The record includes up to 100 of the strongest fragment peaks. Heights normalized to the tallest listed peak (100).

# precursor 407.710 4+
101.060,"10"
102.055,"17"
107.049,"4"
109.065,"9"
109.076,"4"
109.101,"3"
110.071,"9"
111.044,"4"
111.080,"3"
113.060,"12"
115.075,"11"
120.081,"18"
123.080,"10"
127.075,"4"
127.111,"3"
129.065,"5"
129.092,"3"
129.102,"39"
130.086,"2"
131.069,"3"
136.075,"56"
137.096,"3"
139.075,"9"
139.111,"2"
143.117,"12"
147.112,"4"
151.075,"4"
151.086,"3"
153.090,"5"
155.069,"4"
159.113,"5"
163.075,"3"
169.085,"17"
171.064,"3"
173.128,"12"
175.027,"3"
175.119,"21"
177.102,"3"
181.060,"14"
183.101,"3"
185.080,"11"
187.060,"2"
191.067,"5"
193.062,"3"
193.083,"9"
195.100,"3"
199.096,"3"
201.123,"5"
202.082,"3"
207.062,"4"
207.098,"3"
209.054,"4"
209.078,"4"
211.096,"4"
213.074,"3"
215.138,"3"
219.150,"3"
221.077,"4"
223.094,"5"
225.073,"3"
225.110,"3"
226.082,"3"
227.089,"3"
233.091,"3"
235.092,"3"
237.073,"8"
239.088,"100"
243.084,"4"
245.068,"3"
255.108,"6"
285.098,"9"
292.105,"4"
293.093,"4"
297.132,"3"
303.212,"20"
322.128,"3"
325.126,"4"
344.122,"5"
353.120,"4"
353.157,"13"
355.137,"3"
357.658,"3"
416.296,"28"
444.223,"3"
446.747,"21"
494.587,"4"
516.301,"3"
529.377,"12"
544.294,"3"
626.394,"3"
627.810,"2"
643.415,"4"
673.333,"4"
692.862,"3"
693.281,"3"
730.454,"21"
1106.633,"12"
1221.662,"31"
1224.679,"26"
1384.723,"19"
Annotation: {"immonium Y": 136.075, "y10": 1221.662, "y3": 416.296, "y6": 730.454, "y1": 175.119, "y2": 303.212, "y11": 1384.723, "a1": 102.055, "y4": 529.377, "y9": 1106.633, "y5": 643.415, "y11++": 692.862, "b2-H2O": 226.082, "y5-NH3": 626.394}
Candidate: ENYDRGYSNLLKR - 99%
Molecular formula: C70H110N22O23
Share of listed intensity explained: 29%
Measured neutral mass: 1626.811 Da

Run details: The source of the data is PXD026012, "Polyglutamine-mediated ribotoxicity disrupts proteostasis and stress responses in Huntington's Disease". The study covers Homo sapiens and Mus musculus. Polysome or detergent-resistant aggregate proteins precipitated with methanol-chloroform, reduced, alkylated and trypsin digested in urea. Peptides were separated by nanoLC on a C18 EASY-Spray column and analysed by data-dependent MS/MS on a Q Exactive Plus or Orbitrap Elite. Sample conditions: method: HCD, Orbitrap MS/MS peak list (MaxQuant). Proteins were digested with trypsin. Charge deconvolution was applied to those fragments whose charge was readable.